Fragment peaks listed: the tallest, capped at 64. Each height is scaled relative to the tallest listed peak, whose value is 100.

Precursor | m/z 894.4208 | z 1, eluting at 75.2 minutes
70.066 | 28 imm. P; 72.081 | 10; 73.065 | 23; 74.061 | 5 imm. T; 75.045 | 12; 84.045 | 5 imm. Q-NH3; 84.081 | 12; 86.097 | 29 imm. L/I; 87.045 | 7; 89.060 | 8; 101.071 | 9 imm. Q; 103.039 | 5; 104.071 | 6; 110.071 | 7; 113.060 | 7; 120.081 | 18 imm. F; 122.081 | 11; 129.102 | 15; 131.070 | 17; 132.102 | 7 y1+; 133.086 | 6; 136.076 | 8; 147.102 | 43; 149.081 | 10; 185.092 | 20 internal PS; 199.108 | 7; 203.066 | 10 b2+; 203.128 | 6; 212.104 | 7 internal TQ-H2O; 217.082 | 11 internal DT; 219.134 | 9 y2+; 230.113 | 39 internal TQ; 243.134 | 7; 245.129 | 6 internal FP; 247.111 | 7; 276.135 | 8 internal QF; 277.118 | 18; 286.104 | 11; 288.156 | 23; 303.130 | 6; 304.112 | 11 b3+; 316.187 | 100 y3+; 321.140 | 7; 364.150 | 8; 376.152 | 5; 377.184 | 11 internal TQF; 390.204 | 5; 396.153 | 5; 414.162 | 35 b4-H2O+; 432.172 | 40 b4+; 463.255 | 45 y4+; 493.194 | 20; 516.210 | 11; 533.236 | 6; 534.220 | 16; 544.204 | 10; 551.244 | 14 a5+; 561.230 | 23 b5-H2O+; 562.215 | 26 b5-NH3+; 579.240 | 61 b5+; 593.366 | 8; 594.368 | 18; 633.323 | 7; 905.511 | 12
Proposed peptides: {"SDTQFPSL": "firm"}
Modified residues: none; Elemental formula: C39H59N9O15; Calculated monoisotopic mass: 893.4131 Da; Precursor mass error: +0.5 ppm; Intensity explained: 57%; Cleavages seen: 6 of 7; Neutral mass: 893.414 Da; Order not shown by the fragments: S1-D2

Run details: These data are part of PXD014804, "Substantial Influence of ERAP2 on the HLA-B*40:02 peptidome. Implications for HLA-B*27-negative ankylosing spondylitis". organism=Homo sapiens. Experimental condition: strain: HMy2.C1R transfected with HLA-B*40:02; material: B lymphoblastoid cells; extract: HLA class I-bound peptides (W6/32 immunoaffinity, acid elution). No enzymatic digestion preceded the measurement of these peptides. The peptide ions were fragmented by HCD; the mass spectrometer was Q Exactive.